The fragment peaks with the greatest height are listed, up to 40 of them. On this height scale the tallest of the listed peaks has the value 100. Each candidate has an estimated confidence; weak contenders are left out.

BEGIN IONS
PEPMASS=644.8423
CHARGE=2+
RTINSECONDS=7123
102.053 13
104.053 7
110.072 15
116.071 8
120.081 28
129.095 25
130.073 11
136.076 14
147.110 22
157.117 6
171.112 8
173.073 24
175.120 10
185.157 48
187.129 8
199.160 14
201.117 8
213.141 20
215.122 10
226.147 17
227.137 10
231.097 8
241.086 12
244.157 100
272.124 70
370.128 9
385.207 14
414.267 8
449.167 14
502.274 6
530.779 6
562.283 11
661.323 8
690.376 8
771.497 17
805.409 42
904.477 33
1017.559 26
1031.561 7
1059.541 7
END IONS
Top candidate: DGVLVDEFGLPK
Probability correct: 99%
Modified residues: none; Chemical formula: C59H93N13O19; Share of listed intensity explained: 39%; Protein: Charged multivesicular body protein 5 (CHMP5, E1BSI4); Protein positions: 204-215
Ion assignments:
  147.11 y(1)
  414.27 y(4)
  690.38 y(6)
  805.41 y(7)
  904.48 y(8)
  1017.56 y(9)
  272.12 b(3)
  385.21 b(4)
  227.14 y(2)-NH3
  449.17 internal DEFG
  102.05 imm(E)
  120.08 imm(F)

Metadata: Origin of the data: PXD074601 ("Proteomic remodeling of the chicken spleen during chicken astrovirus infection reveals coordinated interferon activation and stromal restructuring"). Species: Gallus gallus. Recorded for this sample: strain: specific-pathogen-free White Leghorn; material: spleen; time: 4 days post-infection. The digestion used trypsin. Tandem mass spectra were obtained on Q Exactive.